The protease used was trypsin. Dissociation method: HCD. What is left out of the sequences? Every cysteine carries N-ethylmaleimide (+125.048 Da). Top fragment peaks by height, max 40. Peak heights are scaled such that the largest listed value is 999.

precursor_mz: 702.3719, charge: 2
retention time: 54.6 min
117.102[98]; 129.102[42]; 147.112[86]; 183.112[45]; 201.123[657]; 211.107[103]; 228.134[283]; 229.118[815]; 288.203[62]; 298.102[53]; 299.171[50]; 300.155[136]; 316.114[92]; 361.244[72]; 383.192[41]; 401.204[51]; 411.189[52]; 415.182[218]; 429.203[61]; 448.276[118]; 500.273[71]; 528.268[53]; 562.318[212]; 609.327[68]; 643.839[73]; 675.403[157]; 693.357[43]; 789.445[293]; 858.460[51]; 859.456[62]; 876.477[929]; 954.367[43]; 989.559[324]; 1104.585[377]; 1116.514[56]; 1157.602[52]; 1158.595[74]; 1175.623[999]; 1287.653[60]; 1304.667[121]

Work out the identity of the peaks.
1175.623: y11
876.477: y8
229.118: b2
201.123: a2
1104.585: y10
989.559: y9
789.445: y7
228.134: int. NL
415.182: b4
562.318: y5
675.403: y6
300.155: b3
1304.667: y12
448.276: y4
211.107: b2-H2O
316.114: int. Q[Deamidated]AD
147.112: y1
1158.595: y11-NH3
361.244: y3
500.273: a5
859.456: y8-NH3
528.268: b5
858.460: y8-H2O
129.102: y1-H2O

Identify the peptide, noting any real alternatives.
VQ[Deamidated]ADLSNLNSTLK (confident)

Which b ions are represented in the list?
b2, b3, b4 and b5.

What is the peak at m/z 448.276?
Ion: y4. m/z: 448.276. Corresponds to the last 4 residues (STLK), charge 1+.

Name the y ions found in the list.
y1, y3, y4, y5, y6, y7, y8, y9, y10, y11 and y12.

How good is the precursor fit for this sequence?
The calculated m/z comes out at 702.3725, for an error of -0.8 ppm.